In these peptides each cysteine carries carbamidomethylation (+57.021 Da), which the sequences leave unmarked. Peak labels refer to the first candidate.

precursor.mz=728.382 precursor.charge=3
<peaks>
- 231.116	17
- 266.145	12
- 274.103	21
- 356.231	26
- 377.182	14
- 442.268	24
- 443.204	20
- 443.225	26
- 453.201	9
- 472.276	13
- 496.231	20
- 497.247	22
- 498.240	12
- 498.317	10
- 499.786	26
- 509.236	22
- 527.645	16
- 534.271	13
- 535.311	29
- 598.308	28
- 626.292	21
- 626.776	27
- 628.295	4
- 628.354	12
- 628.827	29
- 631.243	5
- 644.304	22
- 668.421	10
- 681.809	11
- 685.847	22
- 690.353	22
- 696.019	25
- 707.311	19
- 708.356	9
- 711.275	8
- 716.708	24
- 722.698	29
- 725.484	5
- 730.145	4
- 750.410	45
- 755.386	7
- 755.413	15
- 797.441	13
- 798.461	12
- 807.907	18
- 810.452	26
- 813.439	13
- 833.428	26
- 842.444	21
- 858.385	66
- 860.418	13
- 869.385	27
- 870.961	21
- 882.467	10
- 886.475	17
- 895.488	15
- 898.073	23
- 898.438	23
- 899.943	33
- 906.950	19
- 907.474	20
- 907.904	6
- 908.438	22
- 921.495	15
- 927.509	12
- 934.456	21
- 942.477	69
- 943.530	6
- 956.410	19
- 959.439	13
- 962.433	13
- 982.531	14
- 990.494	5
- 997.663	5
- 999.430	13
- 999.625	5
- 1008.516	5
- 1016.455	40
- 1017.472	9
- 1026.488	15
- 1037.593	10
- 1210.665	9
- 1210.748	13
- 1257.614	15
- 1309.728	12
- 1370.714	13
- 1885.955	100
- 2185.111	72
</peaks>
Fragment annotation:
mz,ion
598.308,y5+
858.385,y7+
959.439,y8+
1016.455,y9+
1257.614,y11+
685.847,y12++
842.444,y15++
906.950,y16++
942.477,y17++
813.439,b8+
999.430,y9-NH3+
833.428,y15-H2O++
898.438,y16-NH3++
990.494,y18-NH3++
870.961,b17-NH3++
722.698,parent-NH3+++
356.231,int(NKL)
443.225,int(EANK)
Likeliest peptide: VSLAEANKLQLGTMETANHR
Probability: 90%
PTMs: none | Intensity explained: 28% | Backbone bonds with an ion: 9 of 19 | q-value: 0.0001 | Species: Flavobacterium johnsoniae | Order not fixed by the main ion series: V1-L3, A6-K8, Q10-L11, M14-E15, T16-R20

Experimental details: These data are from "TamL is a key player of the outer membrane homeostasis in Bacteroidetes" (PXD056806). The biological material was derived from Flavobacterium johnsoniae. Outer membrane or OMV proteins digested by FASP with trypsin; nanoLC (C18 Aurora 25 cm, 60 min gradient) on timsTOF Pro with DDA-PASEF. The sample: medium: CYE medium. Enzymatic digestion was performed using trypsin. The mass spectrometer used for acquisition was timsTOF Pro.